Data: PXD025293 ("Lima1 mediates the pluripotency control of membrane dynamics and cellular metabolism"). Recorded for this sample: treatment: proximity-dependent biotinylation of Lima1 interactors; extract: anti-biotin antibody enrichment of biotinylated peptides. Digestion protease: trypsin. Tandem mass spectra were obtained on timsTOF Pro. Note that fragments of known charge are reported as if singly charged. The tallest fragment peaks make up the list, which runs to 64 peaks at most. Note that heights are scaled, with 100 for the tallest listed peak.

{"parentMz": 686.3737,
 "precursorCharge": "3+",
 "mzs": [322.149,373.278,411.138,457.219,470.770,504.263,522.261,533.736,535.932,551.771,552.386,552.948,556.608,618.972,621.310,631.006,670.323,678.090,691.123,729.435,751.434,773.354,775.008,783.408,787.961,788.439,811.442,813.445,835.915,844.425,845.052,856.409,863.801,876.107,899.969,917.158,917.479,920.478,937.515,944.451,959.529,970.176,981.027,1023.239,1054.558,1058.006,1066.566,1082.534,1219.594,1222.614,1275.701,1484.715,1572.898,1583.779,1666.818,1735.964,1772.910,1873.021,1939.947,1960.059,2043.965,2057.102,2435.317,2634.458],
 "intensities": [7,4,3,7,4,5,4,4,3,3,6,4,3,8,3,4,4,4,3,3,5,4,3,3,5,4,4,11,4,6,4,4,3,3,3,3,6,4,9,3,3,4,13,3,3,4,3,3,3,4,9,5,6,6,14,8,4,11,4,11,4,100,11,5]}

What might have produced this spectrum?
PSHYALLHYHHGAVTLLK 99%

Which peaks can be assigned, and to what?
ion	m/z
b3	322.15
y3	373.28
y13²⁺	751.43
b9	1082.53
b10	1219.59
y11	1275.70
b13	1484.72
y14	1572.90
b14	1583.78
b15-H2O	1666.82
y15	1735.96
y16	1873.02
y17	1960.06
precursor	2057.10

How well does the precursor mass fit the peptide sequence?
Computed m/z 686.3742, giving -0.7 ppm error.

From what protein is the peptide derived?
ER membrane protein complex subunit 1 (Emc1, Q8C7X2), residues 298 to 315.

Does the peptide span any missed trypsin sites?
Zero missed sites.